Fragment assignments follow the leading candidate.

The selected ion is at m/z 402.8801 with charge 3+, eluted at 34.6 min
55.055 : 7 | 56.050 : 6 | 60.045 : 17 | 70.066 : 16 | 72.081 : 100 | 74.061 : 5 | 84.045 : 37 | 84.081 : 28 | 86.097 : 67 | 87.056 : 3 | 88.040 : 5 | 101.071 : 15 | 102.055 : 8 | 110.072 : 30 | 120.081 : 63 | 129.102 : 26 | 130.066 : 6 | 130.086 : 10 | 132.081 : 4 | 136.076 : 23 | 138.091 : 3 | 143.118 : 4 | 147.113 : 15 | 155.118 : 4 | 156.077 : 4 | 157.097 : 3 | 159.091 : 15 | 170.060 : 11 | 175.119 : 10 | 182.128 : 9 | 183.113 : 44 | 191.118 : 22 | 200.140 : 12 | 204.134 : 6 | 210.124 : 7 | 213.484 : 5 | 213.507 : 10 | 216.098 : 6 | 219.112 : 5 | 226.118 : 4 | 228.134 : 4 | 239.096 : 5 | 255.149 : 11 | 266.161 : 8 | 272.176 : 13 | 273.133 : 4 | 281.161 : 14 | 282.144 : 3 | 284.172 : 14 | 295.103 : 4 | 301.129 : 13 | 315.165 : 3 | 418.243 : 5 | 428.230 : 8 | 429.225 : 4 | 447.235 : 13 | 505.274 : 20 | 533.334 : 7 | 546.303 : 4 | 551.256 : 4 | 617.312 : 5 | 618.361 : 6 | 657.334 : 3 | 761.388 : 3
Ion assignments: {"60.045": "S immonium", "72.081": "V immonium", "74.061": "y(1) 2+", "84.045": "Q-NH3 immonium", "84.081": "K-NH3 immonium", "101.071": "a(1)", "110.072": "H immonium", "120.081": "F immonium", "129.102": "y(1)-H2O", "130.086": "y(1)-NH3", "136.076": "Y immonium", "147.113": "y(1)", "191.118": "int. AF-CO", "200.140": "a(2)", "210.124": "b(2)-H2O", "216.098": "int. SQ", "219.112": "int. AF", "228.134": "b(2)", "266.161": "y(2)-H2O", "273.133": "int. YH-CO", "281.161": "b(3)-H2O", "282.144": "b(3)-NH3", "284.172": "y(2)", "301.129": "int. YH", "315.165": "int. SQV", "428.230": "b(4)-H2O", "429.225": "y(3)-H2O", "447.235": "y(3)", "546.303": "y(4)", "657.334": "y(5)-NH3", "761.388": "y(6)"}
Possible identities:
#1 QVAFSQVYHK: 0.99
PTMs: none
Precursor error: -0.7 ppm
Share of listed intensity explained: 61%
Bond coverage: 6 of 9
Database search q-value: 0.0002
Observed mass: 1205.618 Da
Stretches of unproven order: Q1-V2, A3-F4, S5-Q6

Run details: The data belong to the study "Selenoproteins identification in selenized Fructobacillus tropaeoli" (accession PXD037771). organism=Fructobacillus tropaeoli. Cell-free extract separated by SEC (Superdex 200) with ICP-MS detection of Se; main peak collected, reduced (DTT), alkylated (iodoacetamide), trypsin digested on filter; nanoLC C18 90 min gradient, Q Exactive HF MS/MS. Recorded for this sample: strain: CRL 2034; material: cell-free extract; medium: MRSf; time: 24 h growth; extract: size-exclusion chromatography selenium peak fraction, trypsin digest. Enzyme used for proteolysis: trypsin. MS instrument: Q Exactive HF | fragmentation: HCD.